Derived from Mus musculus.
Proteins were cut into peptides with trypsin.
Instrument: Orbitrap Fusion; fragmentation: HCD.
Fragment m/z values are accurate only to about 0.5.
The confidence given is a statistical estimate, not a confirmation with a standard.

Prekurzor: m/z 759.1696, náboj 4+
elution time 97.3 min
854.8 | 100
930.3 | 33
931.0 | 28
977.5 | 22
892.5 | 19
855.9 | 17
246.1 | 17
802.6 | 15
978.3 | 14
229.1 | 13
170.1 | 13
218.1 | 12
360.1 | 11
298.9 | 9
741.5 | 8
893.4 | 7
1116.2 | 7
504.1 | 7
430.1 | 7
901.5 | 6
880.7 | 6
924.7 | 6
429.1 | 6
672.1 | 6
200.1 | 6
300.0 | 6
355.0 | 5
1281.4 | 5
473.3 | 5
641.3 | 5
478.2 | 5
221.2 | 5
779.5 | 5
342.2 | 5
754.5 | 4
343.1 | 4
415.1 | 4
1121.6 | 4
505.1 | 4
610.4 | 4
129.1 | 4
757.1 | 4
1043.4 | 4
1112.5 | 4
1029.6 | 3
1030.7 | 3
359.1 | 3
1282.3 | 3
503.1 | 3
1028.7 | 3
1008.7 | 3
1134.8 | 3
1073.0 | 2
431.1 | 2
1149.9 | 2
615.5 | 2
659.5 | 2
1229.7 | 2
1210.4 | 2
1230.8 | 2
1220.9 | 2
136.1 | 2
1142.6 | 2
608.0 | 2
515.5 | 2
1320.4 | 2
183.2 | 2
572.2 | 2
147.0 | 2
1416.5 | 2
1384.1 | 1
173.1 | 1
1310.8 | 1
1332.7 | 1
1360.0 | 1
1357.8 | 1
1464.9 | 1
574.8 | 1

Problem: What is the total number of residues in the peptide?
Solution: Residues: 27.

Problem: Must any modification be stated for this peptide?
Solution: The answer is no.

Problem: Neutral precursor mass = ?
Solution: Multiplying (m/z − 1.00728) by 4 gives a neutral mass of 3032.649 Da.

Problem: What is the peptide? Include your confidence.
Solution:
* NMNLPEIPRNINIGDISIKVPNLPSFK, 99%

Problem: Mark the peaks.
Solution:
854.8  y23³⁺
930.3  y25³⁺
892.5  b8-NH3 or y24³⁺
246.1  b2
802.6  y7
229.1  b2-NH3
218.1  a2
360.1  b3
901.5  y8
672.1  y12²⁺
1281.4  y23²⁺
473.3  b4
478.2  y4
342.2  b3-H2O
129.1  y1-H2O
1029.6  y9
615.5  y11²⁺
1229.7  y11
1142.6  y10

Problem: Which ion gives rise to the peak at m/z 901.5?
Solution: The peak at m/z 901.5 belongs to y8, i.e. the last 8 residues (VPNLPSFK), charge 1+.